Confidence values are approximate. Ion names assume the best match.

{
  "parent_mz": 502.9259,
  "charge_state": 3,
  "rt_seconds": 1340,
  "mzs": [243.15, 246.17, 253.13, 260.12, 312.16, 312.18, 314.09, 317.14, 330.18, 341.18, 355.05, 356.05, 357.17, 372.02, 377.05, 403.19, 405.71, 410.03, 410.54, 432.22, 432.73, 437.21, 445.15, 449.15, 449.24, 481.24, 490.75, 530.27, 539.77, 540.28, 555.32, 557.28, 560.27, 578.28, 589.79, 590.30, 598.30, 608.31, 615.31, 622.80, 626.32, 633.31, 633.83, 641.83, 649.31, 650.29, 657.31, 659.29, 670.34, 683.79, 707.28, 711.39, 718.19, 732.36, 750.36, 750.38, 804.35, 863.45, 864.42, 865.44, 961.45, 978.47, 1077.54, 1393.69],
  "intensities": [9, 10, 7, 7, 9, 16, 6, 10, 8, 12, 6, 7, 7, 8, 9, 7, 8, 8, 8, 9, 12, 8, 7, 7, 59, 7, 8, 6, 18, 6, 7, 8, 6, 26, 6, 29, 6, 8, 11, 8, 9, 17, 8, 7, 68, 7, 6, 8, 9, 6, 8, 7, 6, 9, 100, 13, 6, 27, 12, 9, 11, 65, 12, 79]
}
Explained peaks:
ion	m/z
y2+	312.18
y3+	449.24
y4+	578.28
y5+	649.31
y6+	750.36
y7+	863.45
y7++	432.22
y8+	978.47
y9+	1077.54
y10++	589.79
y11++	633.31
y13+	1393.69
b12++	598.30
y4-H2O+	560.27
y6-H2O+	732.36
y8-NH3+	961.45
y8-NH3++	481.24
y9-H2O++	530.27
b7-H2O+	626.32
int GAST	317.14
Peptide call: LGASTVDLTAEHHR (0.99)
Mods: none
Chemical formula: C63H103N21O22
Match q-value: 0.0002
Protein's organism: Caulobacter vibrioides
Observed mass: 1505.756 Da
Residues the ladder does not order: G2-A3, H13-R14

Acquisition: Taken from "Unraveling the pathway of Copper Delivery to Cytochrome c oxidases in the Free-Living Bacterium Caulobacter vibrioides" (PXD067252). Organism of origin: Caulobacter vibrioides NA1000. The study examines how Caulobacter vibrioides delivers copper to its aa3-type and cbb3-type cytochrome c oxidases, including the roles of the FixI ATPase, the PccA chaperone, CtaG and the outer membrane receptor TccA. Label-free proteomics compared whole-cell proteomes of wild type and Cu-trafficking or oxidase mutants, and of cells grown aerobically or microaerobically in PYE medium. Recorded for this sample: strain: NA1000; material: whole cells. Protease: trypsin. MS/MS acquired on timsTOF Pro.